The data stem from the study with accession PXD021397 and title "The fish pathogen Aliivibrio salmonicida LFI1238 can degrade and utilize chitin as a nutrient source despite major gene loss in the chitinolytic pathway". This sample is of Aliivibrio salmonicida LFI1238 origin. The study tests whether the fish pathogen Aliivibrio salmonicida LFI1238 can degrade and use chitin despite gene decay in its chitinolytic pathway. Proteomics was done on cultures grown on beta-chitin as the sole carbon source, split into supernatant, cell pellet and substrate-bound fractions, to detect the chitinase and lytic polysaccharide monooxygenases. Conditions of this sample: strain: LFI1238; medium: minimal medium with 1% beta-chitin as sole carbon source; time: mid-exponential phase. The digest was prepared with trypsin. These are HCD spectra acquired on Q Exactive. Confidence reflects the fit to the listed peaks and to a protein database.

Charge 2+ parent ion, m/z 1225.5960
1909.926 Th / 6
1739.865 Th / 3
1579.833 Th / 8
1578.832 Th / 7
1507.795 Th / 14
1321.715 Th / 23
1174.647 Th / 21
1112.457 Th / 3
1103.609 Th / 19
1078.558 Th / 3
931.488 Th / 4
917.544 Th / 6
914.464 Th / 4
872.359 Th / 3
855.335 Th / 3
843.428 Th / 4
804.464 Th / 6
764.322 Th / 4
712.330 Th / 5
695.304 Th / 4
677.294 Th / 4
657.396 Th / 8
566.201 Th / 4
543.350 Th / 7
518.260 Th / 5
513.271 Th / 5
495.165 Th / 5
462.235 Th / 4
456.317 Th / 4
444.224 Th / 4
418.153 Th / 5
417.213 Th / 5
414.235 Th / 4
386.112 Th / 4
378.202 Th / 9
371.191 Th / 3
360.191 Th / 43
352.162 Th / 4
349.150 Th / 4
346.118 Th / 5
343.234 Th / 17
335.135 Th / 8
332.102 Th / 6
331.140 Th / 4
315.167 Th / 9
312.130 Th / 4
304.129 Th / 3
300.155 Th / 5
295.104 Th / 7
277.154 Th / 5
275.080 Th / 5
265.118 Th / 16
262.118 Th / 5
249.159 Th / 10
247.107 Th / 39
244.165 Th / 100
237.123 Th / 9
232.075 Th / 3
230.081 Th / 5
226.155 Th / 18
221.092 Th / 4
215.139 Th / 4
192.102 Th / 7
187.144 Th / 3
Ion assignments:
- y2, 244.165
- y3, 343.234
- y4, 456.317
- y5, 543.350
- y6, 657.396
- y7, 804.464
- y8, 917.544
- y10, 1103.609
- y11, 1174.647
- y12, 1321.715
- y13, 1507.795
- y14, 1578.832
- y17, 1909.926
- b2, 265.118
- b3, 378.202
- b6, 712.330
- b7, 872.359
- y2-18, 226.155
- b2-18, 247.107
- b3-18, 360.191
- b6-17, 695.304
- b7-17, 855.335
- b9-17, 1112.457
- a2, 237.123
- TL-28 internal, 187.144
- TL internal, 215.139
- YG internal, 221.092
- C(cam)A internal, 232.075
- LY-28 internal, 249.159
- FN internal, 262.118
- NC(cam) internal, 275.080
- LY internal, 277.154
- GEL internal, 300.155
- NSL internal, 315.167
- FNS-18 internal, 331.140
- GNC(cam) internal, 332.102
- YGN internal, 335.135
- NC(cam)A internal, 346.118
- FNS internal, 349.150
- AGEL internal, 371.191
- NSLV internal, 414.235
- C(cam)AW internal, 418.153
- LFNS internal, 462.235
- YGNC(cam) internal, 495.165
- y14+i, 1579.833
Peptide: YTLYGNC(cam)AWFAGELFNSLVPK
ID confidence: firm
Modified residues: carbamidomethylation on C7
Chemical formula: C116H164N26O31S
Calculated monoisotopic mass: 2449.1777 Da
Error: -0.1 ppm
Matched intensity: 86%
Cleavages seen: 16 of 20
Organism: Aliivibrio salmonicida
Measured neutral mass: 2449.177 Da